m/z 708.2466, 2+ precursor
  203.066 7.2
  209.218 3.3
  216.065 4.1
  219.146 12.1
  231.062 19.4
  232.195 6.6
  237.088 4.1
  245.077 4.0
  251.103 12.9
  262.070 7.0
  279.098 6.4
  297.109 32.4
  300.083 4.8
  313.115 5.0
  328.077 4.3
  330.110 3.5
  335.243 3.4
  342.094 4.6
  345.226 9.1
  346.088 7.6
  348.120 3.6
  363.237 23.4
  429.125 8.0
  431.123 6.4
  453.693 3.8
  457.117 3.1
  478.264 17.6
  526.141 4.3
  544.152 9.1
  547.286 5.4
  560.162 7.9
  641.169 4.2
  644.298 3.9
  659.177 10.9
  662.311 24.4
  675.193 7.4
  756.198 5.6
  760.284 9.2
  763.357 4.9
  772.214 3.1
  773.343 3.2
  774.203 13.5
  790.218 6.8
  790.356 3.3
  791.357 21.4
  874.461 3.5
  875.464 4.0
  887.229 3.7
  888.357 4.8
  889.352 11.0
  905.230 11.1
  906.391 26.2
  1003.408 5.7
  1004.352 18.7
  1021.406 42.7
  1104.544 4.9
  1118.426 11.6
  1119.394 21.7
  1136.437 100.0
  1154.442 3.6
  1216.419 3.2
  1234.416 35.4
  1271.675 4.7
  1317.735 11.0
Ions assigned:
297.109 → y2 +DY
232.195 → b2 +K[+4.0251]V
363.237 → b3 +M
478.264 → b4 +D
760.284 → b6 +S[+79.9663]D
889.352 → b7 +E
1004.352 → b8 +D
1119.394 → b9 +D
1234.416 → b10 +D
279.098 → y2-H2O
345.226 → b3-H2O
547.286 → b5-H3PO4
662.311 → b6-H3PO4
791.357 → b7-H3PO4
906.391 → b8-H3PO4
453.693 → b8-H3PO4^2
1021.406 → b9-H3PO4
1136.437 → b10-H3PO4
1216.419 → b10-H2O
335.243 → a3
203.066 → internal-DD-CO
231.062 → internal-DD
245.077 → internal-DE
346.088 → internal-DDD
Best candidate: K[+4.0251]VMDS[+79.9663]DEDDDY
Estimated confidence: almost certain, 99%
Mods: a SILAC label on K1 and phosphorylation on S5
Elemental formula: C53H75[2H]4N12O29PS
Theoretical neutral mass: 1414.4785 Da
From protein: Programmed cell death protein 5 (PDCD5, O14737)
Stretches of unproven order: K1-V2, S5-D6

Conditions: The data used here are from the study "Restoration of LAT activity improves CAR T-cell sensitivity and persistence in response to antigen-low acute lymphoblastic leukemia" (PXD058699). Sample: Homo sapiens. Peptides were generated by digestion with trypsin. These spectra were measured on Q Exactive HF-X. Peaks come from MaxQuant's processed lists, in which most multiply charged fragments are given as 1+.